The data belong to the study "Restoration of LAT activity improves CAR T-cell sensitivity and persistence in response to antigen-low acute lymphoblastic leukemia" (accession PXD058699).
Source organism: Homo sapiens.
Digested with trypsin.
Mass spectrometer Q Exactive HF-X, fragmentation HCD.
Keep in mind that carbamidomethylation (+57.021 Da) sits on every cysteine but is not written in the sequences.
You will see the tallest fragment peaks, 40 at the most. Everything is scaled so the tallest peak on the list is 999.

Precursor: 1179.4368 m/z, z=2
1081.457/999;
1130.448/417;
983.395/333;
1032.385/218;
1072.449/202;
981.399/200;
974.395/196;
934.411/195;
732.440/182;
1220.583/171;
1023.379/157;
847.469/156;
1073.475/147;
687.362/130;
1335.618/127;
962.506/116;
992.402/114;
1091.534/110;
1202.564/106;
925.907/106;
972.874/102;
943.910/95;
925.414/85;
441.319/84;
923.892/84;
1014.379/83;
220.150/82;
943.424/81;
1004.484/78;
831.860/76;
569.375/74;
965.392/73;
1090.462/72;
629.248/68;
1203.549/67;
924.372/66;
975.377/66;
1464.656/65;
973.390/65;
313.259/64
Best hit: SLDS(ph)DES(ph)EDEEDDYQQK(+4)R(+6)
Reliability: 90%
Lower-ranked matches: S(ph)LDSDES(ph)EDEEDDYQQK(+4)R(+6), probability 10%
These differ only in where the modification sits.
Modifications: phosphorylation on S4, phosphorylation on S7, a SILAC label on K17 and a heavy SILAC label on R18
Chemical formula: C80[13C]6H128[2H]4N24O49P2
Calculated monoisotopic mass: 2356.8503 Da
Explained intensity: 34%
Bond coverage: 10 of 17
Measured neutral mass: 2356.859 Da
Assigned peaks for the first candidate:
1081.457/999 = n/a;
1130.448/417 = p-H3PO4^2+;
983.395/333 = n/a;
1032.385/218 = n/a;
1072.449/202 = n/a;
981.399/200 = n/a;
974.395/196 = n/a;
934.411/195 = n/a;
732.440/182 = y(5);
1220.583/171 = y(9);
1023.379/157 = n/a;
847.469/156 = y(6);
1073.475/147 = n/a;
687.362/130 = n/a;
1335.618/127 = y(10);
962.506/116 = y(7);
992.402/114 = n/a;
1091.534/110 = y(8);
1202.564/106 = y(9)-H2O;
925.907/106 = n/a;
972.874/102 = y(15)-H3PO4^2+;
943.910/95 = n/a;
925.414/85 = n/a;
441.319/84 = y(3);
923.892/84 = n/a;
1014.379/83 = n/a;
220.150/82 = n/a;
943.424/81 = n/a;
1004.484/78 = n/a;
831.860/76 = y(13)-H3PO4^2+;
569.375/74 = y(4);
965.392/73 = n/a;
1090.462/72 = n/a;
629.248/68 = b(6)-H3PO4;
1203.549/67 = y(9)-NH3;
924.372/66 = n/a;
975.377/66 = n/a;
1464.656/65 = y(11);
973.390/65 = n/a;
313.259/64 = y(2)